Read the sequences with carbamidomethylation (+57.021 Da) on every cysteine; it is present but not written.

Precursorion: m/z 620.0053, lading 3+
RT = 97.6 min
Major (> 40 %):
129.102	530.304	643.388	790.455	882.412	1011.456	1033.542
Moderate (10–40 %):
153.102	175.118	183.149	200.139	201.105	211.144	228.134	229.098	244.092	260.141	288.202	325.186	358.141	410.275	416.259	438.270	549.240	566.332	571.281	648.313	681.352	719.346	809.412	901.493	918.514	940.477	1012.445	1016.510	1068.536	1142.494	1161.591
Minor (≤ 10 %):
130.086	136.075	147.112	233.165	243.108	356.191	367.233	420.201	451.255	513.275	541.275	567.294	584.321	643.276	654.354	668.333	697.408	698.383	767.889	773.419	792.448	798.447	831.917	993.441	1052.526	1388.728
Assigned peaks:
175.118  y_1+
288.202  y_2+
416.259  y_3+
530.304  y_4+
643.388  y_5+
790.455  y_6+
918.514  y_7+
1033.542  y_8+
1161.591  y_9+
1388.728  y_11+
260.141  b_2+
584.321  b_5+
697.408  b_6+
1068.536  b_9+
513.275  y_4-NH3+
773.419  y_6-NH3+
901.493  y_7-NH3+
1016.510  y_8-NH3+
567.294  b_5-NH3+
183.149  int. PI-CO
200.139  int. IN-CO
211.144  int. PI
228.134  int. IN
243.108  int. NQ
244.092  int. QD
325.186  int. PIN
356.191  int. NIQ
438.270  int. PINI
566.332  int. PINIQ
681.352  int. PINIQD
Top hit: MKPINIQDQFLNQIR 98%
PTMs: none; Bonds covered: 12 of 14; From protein: RNA-binding protein Hfq (hfq, A0ABM5LWJ5); Location: 1-15; Residues whose order the peaks leave open: M1-K2, P3-I4

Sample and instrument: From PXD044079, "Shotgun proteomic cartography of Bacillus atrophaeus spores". The sample was prepared from Bacillus atrophaeus ATCC 9372. Sample details: strain: ATCC 9372; material: spores; extract: SDS-PAGE single band, trypsin digest. For digestion, trypsin was used. Mass spectrometer used: Q Exactive HF.